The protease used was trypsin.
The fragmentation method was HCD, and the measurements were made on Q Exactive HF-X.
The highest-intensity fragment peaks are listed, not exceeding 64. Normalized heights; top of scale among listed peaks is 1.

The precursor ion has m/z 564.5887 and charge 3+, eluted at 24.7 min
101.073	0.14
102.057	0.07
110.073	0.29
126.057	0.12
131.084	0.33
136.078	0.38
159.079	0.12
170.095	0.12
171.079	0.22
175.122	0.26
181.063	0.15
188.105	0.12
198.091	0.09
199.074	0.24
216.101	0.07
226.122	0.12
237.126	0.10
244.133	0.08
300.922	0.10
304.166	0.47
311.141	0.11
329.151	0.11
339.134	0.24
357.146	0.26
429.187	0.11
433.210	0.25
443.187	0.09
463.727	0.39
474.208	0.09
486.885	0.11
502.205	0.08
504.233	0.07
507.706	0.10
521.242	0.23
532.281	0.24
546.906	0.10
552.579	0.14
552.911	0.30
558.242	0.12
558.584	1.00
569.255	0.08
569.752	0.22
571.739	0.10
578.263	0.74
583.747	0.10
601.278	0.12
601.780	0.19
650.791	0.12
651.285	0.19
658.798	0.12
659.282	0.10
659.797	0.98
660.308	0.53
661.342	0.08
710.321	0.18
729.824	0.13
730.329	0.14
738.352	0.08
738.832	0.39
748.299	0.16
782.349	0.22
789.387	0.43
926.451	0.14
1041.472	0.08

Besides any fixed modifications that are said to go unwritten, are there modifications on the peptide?
No, none.

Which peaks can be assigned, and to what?
mz,ion
175.122,y1+
304.166,y2+
433.210,y3+
532.281,y4+
789.387,y6+
926.451,y7+
463.727,y7++
1041.472,y8+
521.242,y8++
578.263,y9++
659.797,y10++
710.321,y11++
738.832,y12++
782.349,y13++
216.101,b2+
651.285,b6+
569.255,y9-H2O++
569.752,y9-NH3++
650.791,y10-H2O++
729.824,y12-H2O++
198.091,b2-H2O+
199.074,b2-NH3+
357.146,b4-NH3+
748.299,b7-H2O+
443.187,b8-H2O++
507.706,b9-H2O++
571.739,b10-H2O++
101.073,a1+
188.105,a2+
558.584,parent-H2O+++
131.084,GT-CO internal
159.079,GT internal
102.057,imm(E)
110.073,imm(H)
136.078,imm(Y)
730.329,y12-H2O++ iso1

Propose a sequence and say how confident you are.
  QSGTYNDHEQVEER	0.99

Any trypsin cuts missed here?
The peptide contains none.

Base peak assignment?
m/z 558.584 corresponds to parent-H2O+++, i.e. the whole peptide after loss of water.